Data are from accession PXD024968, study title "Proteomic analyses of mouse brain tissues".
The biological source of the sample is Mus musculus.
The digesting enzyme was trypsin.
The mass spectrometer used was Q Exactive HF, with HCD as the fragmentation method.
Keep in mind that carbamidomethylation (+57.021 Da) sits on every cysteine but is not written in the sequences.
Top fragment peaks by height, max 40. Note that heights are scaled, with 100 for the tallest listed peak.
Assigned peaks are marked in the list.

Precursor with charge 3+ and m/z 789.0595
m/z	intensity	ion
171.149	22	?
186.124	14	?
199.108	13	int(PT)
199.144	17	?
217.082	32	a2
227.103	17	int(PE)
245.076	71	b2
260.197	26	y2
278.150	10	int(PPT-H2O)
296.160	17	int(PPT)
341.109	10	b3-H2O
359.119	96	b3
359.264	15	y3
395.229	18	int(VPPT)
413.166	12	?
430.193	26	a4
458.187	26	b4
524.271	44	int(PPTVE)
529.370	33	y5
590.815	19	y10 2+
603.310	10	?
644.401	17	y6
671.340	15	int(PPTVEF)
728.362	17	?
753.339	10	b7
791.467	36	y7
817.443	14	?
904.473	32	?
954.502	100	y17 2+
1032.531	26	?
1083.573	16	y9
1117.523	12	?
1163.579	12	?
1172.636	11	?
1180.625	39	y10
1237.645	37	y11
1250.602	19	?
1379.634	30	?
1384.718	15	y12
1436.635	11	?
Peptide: DENVPPTVEFGPEYFDGLVIK
Confidence: 0.99
Alternatives: none
Mass error: +1.7 ppm; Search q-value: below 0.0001; Source protein: Titin (Ttn, A2ASS6); Species: Mus musculus; Measured neutral mass: 2364.157 Da
Another precursor seems to contribute: VVESMQSTLDAEIR/2 at m/z 789.40, with b2 199.144, y5 603.310, y7 817.443, y8 904.473, y9 1032.531, y11 1250.602